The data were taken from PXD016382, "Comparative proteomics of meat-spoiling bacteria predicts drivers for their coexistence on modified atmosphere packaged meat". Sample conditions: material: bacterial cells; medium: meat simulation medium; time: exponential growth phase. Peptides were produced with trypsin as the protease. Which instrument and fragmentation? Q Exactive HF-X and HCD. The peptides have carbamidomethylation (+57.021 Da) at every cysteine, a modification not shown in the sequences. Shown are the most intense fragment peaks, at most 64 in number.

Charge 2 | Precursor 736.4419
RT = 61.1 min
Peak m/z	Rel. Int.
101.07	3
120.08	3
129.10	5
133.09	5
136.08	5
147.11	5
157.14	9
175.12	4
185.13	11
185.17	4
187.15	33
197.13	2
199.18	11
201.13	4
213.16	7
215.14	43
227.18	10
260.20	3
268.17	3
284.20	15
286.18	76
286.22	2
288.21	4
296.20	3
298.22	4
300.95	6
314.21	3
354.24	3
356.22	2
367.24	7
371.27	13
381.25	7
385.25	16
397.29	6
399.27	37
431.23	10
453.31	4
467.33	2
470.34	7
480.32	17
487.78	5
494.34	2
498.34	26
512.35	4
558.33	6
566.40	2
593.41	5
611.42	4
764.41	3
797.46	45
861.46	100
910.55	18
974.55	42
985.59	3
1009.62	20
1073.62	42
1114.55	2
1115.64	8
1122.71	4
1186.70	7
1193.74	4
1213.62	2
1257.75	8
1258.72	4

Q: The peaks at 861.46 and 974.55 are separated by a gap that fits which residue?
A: Difference 113.09, in line with leucine or isoleucine (L/I) (residue mass 113.08).

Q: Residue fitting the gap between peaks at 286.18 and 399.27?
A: The two peaks differ by 113.09; this matches leucine or isoleucine (L/I), residue mass 113.08.

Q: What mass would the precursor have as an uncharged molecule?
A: Using (m/z − 1.00728) × 2, the mass is 1470.869 Da.

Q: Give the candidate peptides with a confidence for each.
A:
  TLAIVLPSLM[+15.9949]EIR	99%

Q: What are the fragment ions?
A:
y7	861.46
b3	286.18
y7-CH4SO	797.46
b2	215.14
y9	1073.62
y8	974.55
b4	399.27
a2	187.15
b5	498.34
y9-CH4SO	1009.62
y8-CH4SO	910.55
b5-H2O	480.32
int AIV	284.20
a4	371.27
int LA	185.13
y7 2+	431.23
int LA-CO	157.14
y11	1257.75
y10	1186.70
a5	470.34
b4-H2O	381.25
int IV	213.16
int LAIV	397.29
b6-H2O	593.41
y8 2+	487.78
y2	288.21
y10-CH4SO	1122.71
y1	175.12
int LAI	298.22
b6	611.42
int SL	201.13
int IV-CO	185.17
y11-CH4SO	1193.74
y6	764.41
b3-H2O	268.17
b2-H2O	197.13

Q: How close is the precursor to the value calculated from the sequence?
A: By calculation the m/z is 736.4313, which means an error of +14.4 ppm.

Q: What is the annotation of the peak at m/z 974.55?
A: Identity of m/z 974.55: y8 - the last 8 residues (LPSLMEIR), charge 1+.

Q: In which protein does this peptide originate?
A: Iron-containing alcohol dehydrogenase (MX635_11905, A0AAW8RG74, Carnobacterium divergens), residues 290 to 302; the same sequence is also encoded elsewhere (other genes: 1).